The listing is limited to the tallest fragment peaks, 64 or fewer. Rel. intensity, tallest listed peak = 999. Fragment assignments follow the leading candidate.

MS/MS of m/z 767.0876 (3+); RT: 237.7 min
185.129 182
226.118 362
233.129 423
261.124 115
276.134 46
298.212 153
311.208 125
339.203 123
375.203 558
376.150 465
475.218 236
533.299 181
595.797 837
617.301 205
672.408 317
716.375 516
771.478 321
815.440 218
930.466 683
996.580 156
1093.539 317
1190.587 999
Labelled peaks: 185.129 -> b2 | 226.118 -> int QP | 261.124 -> y2-17 | 276.134 -> int FQ | 298.212 -> b3 | 339.203 -> int PAGL | 375.203 -> y3 | 376.150 -> int PYD | 475.218 -> int PYDV | 595.797 -> y10^2 | 617.301 -> y5 | 672.408 -> b6 | 716.375 -> y6 | 771.478 -> b7 | 815.440 -> y7 | 930.466 -> y8 | 996.580 -> b10 | 1093.539 -> y9 | 1190.587 -> y10
Sequences that fit: {"ALLFQVVPAGLPYDVVNQPMK": "firm, 99%"}
Mods: none
Molecular formula: C108H171N25O28S
Calculated mass: 2298.2446 Da
Error: -1.6 ppm
Bond coverage: 12 of 20
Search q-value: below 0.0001
Taxon: Pseudomonas putida

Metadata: The sample was prepared from Pseudomonas putida KT2440. Recorded for this sample: strain: PaW85 (KT2440 isogenic); material: whole cells; genotype: rluA deletion; medium: M9 glucose + casamino acids; time: mid-log phase. The sample was digested using trypsin. Measured on LTQ Orbitrap XL.